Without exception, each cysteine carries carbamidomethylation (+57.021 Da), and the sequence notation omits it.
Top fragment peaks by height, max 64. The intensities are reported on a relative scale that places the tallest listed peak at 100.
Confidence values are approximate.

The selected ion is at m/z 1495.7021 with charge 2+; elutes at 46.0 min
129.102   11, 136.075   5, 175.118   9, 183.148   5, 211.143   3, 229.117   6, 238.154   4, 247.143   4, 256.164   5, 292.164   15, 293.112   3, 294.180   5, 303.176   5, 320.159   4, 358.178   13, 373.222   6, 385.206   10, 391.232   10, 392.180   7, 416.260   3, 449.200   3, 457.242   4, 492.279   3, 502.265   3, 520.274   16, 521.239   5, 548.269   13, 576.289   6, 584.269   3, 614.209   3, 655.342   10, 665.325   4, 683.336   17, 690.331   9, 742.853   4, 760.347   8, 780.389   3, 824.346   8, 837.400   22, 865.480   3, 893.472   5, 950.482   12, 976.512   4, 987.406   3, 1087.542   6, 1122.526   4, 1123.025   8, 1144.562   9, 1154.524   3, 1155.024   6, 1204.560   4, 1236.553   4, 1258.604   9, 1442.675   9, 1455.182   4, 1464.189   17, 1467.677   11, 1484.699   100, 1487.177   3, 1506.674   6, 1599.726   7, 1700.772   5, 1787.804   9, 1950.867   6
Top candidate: YKVEYPIM(+15.99)YSTDPENGHIFNCIQR
Certainty: 99%
Mods: oxidation on M8
Precursor error: +5.3 ppm
Protein: Glutathione S-transferase 3, mitochondrial (MGST3, O14880)
Position in protein: 36-59
Organism: Homo sapiens
Observed mass: 2989.390 Da
Stretches of unproven order: Y1-K2, P13-E14
Fragment matches: {"136.08": "imm Y", "175.12": "y1+", "183.15": "int(PI-CO)", "211.14": "int(PI)", "229.12": "int(VE)", "292.16": "b2+", "293.11": "int(EY)", "303.18": "y2+", "358.18": "int(PIM(+15.99))", "373.22": "b3-H2O+", "391.23": "b3+", "392.18": "int(VEY)", "416.26": "y3+", "492.28": "a4+", "502.27": "b4-H2O+", "520.27": "b4+", "521.24": "int(YPIM(+15.99))", "576.29": "y4+", "655.34": "a5+", "665.33": "b5-H2O+", "683.34": "b5+", "690.33": "y5+", "742.85": "y12++", "780.39": "b6+", "837.40": "y6+", "865.48": "a7+", "893.47": "b7+", "950.48": "y7+", "976.51": "b8-CH4SO+", "1087.54": "y8+", "1122.53": "y19-CH4SO++", "1123.03": "y19-CH4SO++ M+1", "1144.56": "y9+", "1154.52": "y19++", "1155.02": "y19++ M+1", "1258.60": "y10+", "1442.68": "b12-CH4SO+", "1467.68": "y12-NH3+", "1484.70": "y12+", "1487.18": "p-NH3++", "1506.67": "b12+", "1599.73": "y13+", "1700.77": "y14+", "1787.80": "y15+", "1950.87": "y16+"}

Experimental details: Organism(s): Homo sapiens. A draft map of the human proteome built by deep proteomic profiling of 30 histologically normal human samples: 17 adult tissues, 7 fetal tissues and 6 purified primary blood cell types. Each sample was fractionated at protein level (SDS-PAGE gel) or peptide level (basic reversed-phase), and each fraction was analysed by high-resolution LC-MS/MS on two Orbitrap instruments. Sample details: clinical group: histologically normal; time: fetal; material: heart; extract: basic reversed-phase peptide fractionation; method: basic reversed-phase fractionation, LTQ Orbitrap Elite; fraction: 29. enzyme=trypsin. Acquired with HCD fragmentation.